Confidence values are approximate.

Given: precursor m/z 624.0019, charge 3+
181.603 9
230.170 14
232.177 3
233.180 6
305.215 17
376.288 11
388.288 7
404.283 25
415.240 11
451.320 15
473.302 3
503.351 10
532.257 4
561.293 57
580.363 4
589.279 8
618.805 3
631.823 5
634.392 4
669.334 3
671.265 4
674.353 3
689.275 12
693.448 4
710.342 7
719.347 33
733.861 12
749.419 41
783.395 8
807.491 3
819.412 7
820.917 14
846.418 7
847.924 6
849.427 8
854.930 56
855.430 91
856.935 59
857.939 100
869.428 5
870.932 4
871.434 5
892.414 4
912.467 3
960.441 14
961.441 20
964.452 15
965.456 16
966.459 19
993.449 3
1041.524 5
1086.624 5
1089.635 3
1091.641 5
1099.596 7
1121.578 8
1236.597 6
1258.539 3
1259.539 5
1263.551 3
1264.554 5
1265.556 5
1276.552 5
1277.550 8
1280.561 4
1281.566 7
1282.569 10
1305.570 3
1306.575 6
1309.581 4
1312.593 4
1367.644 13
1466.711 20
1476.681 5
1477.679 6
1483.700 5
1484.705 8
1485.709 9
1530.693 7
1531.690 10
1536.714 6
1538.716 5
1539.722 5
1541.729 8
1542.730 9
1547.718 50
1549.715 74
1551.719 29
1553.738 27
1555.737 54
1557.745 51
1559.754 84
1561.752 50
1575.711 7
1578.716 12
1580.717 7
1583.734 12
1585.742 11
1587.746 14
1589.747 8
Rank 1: (tmtpro)-VVMDYENLEK(tmtpro) with a sodium ion in place of a proton (+21.982 Da); the site is not settled
Assignment confidence: probable, 90%
Not ruled out: none
Precursor neutral mass: 1868.984 Da
Interpreted peaks: 305.215 = intact tag, 376.288 = a1, 404.283 = b1, 451.320 = y1, 503.351 = b2, 561.293 = y6++, 580.363 = y2, 618.805 = y7++, 634.392 = b3, 693.448 = y3, 733.861 = y9++, 749.419 = b4, 807.491 = y4, 1121.578 = y6, 1236.597 = y7, 1367.644 = y8, 1466.711 = y9

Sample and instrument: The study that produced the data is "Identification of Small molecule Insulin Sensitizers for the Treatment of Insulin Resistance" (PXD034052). The sample derives from Mus musculus. Sample details: multiplex: pooled TMTpro-16plex channels of mixed experimental conditions. Peptides were produced with trypsin as the protease. Acquired on Orbitrap Eclipse with HCD.